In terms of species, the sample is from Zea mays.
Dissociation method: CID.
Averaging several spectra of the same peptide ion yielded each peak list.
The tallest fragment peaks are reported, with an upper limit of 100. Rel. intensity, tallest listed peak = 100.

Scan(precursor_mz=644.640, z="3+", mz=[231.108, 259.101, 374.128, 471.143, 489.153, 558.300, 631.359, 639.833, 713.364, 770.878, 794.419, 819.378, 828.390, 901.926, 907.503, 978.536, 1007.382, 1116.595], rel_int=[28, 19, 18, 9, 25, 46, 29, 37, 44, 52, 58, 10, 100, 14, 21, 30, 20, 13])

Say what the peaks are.
631.36,y5
794.42,y6
907.50,y7
978.54,y8
558.30,y9^2
639.83,y10^2
713.36,y11^2
770.88,y12^2
828.39,y13^2
901.93,y14^2
819.38,y13-H2O^2
259.10,b2-H2O
374.13,b3-H2O
489.15,b4-H2O
1007.38,b8-H2O

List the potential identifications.
  EFDDFYHAIYELIEK | secure, 99%

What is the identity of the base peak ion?
m/z 828.390 = y13^2; the last 13 residues (DDFYHAIYELIEK), charge 2+.